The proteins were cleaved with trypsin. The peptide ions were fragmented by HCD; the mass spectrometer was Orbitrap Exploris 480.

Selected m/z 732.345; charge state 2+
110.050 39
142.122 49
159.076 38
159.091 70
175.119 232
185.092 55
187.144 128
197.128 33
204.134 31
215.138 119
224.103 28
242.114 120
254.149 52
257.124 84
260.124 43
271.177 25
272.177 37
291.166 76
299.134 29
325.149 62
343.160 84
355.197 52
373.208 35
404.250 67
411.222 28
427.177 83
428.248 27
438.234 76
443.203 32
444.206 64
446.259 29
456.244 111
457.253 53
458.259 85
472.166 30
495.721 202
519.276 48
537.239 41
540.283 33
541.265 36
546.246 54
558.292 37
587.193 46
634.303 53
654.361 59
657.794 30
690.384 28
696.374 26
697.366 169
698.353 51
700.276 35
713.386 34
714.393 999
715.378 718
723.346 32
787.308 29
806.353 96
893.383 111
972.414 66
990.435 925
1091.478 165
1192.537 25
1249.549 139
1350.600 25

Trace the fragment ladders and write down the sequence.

Precursor: m/z 732.345; charge: 2+; neutral mass: 1462.675 Da.

y ladder as read from the C-terminus, with water plus a proton (19.018) as the base:
y2 204.134: +185.116 = perhaps G + K (order unknown)
y3 291.166: +87.032 = S
y4 404.250: +113.084 = L/I
y5 519.276: +115.026 = D
y6 634.303: +115.027 = D
y8 806.353: +172.050 = perhaps D + G (order unknown)
y9 893.383: +87.030 = S
y10 990.435: +97.052 = P
y11 1091.478: +101.043 = T
y12 1192.537: +101.059 = T
y13 1249.549: +57.012 = G
y14 1350.600: +101.051 = T
How far from the last y ion to MH+? 113.08 = L/I

b-ion series, N-terminus onward, starting at 1.007 (a proton):
b2 215.138: +214.131 = perhaps L/I + T (order unknown)
b4 373.208: +158.070 = perhaps A + S, or G + T (order unknown)

From these steps alone: LTGTTPS<172.050>DDLS<185.116>. Leu and Ile weigh the same, so both are written L.

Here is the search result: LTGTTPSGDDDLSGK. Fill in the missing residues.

- GD: calculated 172.048, observed 172.050
- GK: calculated 185.116, observed 185.116
Whole peptide: calculated 1462.679 Da, measured 1462.675.

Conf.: 0.99
Matched peaks: y(10)+ at 990.44, y(10)++ at 495.72, y(11)+ at 1091.48, y(13)+ at 1249.55, a(2)+ at 187.14, int PSG at 242.11, b(2)+ at 215.14, b(5)-H2O+ at 456.24, y(9)+ at 893.38, y(8)+ at 806.35, int TPSG at 343.16, y(3)+ at 291.17, y(4)+ at 404.25, int PS at 185.09, y(11)++ at 546.25, y(6)+ at 634.30, b(3)-H2O+ at 254.15, b(4)-H2O+ at 355.20, y(5)+ at 519.28, int PSGDDD at 587.19, int TGT at 260.12, y(11)-H2O++ at 537.24, int TG at 159.08, b(4)+ at 373.21, b(2)-H2O+ at 197.13, prec-H2O++ at 723.35, y(2)+ at 204.13, int PSGDD at 472.17, int PSG-H2O at 224.10, y(14)+ at 1350.60, y(12)+ at 1192.54